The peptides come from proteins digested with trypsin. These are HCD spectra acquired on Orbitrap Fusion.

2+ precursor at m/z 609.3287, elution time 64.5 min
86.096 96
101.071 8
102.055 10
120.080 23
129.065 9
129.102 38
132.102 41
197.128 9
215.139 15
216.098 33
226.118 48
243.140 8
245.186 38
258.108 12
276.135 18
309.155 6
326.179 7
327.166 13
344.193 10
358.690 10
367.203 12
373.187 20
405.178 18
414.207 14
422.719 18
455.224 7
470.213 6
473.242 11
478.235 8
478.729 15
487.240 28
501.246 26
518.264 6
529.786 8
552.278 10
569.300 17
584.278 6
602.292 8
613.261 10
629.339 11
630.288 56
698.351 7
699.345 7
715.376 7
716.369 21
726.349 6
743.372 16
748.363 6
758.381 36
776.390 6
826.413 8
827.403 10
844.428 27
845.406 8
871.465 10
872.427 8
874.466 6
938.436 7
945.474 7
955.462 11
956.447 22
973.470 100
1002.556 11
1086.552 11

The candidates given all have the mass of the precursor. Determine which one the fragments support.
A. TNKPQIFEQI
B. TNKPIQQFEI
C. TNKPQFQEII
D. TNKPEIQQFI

Result: C, TNKPQFQEII. Matches among the b and y ions: 7 for A, 6 for B, 14 for C and 6 for D.

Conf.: firm, 99%
Annotated peaks:
imm L/I 86.096
imm Q 101.071
imm E 102.055
imm F 120.080
y1+ 132.102
b2+ 216.098
int. PQ 226.118
y2+ 245.186
int. QE 258.108
int. QF 276.135
b3-H2O+ 326.179
b3-NH3+ 327.166
b3+ 344.193
b6++ 358.690
int. PQF 373.187
int. FQE 405.178
b7-NH3++ 414.207
b7++ 422.719
b8-H2O++ 478.235
b8-NH3++ 478.729
b8++ 487.240
int. PQFQ 501.246
b5-NH3+ 552.278
b5+ 569.300
int. PQFQE 630.288
b6-H2O+ 698.351
b6-NH3+ 699.345
b6+ 716.369
int. PQFQEI 743.372
b7-H2O+ 826.413
b7-NH3+ 827.403
b7+ 844.428
y7+ 874.466
a8+ 945.474
b8-H2O+ 955.462
b8-NH3+ 956.447
b8+ 973.470
y8+ 1002.556
b9+ 1086.552